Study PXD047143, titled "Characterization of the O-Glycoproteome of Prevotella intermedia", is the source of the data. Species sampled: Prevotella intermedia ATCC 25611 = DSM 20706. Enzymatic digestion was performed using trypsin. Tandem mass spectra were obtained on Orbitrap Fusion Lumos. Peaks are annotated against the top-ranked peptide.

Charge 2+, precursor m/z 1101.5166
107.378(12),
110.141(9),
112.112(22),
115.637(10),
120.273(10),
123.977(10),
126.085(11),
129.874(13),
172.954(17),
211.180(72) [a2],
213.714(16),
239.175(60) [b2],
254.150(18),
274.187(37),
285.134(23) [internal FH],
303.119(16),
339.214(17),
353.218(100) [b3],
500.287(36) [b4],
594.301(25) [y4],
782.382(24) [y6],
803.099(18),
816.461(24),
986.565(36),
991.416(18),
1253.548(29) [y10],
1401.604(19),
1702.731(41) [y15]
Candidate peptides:
- [+26.0157]-VLNFSSGAFNENNTSYFHK, uncertain
Precursor neutral mass: 2201.019 Da